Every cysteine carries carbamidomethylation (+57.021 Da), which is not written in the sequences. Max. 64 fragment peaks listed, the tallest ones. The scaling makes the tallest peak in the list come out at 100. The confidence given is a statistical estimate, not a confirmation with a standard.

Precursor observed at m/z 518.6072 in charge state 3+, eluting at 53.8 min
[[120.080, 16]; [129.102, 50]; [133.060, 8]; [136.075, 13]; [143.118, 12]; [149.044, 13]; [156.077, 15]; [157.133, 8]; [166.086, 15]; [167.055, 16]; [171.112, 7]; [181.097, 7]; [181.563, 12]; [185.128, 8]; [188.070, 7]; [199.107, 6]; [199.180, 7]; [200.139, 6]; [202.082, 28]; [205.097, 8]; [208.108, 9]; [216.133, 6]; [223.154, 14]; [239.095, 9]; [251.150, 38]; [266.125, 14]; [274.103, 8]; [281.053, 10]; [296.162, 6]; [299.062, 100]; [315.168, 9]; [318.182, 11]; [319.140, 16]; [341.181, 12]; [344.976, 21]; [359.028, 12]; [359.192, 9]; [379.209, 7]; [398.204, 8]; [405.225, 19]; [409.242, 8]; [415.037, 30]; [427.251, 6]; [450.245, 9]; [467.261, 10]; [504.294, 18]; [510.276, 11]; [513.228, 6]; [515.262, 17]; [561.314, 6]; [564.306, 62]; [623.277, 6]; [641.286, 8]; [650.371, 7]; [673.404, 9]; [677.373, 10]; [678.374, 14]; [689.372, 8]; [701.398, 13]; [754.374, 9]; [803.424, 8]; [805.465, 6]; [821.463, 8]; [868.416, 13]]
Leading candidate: HQLANLPTDPPTIH, probability 90%
Mods: none | Calculated mass: 1552.7998 Da | Precursor mass error: -0.0 ppm | Matched intensity: 12% | Source protein: Protein HID1 (HID1, Q8IV36) | Measured neutral mass: 1552.800 Da | Termini: one end was not made by the enzyme | Residues whose order the peaks leave open: H1-Q2, N5-L6, P7-P10, P11-I13
What each peak is: y1 (156.077); y2-H2O (251.150); b2 (266.125); b3 (379.209); b4 (450.245); y4 (467.261); b6 (677.373)

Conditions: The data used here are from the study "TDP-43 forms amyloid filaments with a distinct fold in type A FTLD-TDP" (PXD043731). The sample was taken from Homo sapiens. Peptides were produced with chymotrypsin as the protease. Acquisition details: instrument Orbitrap Eclipse, fragmentation HCD.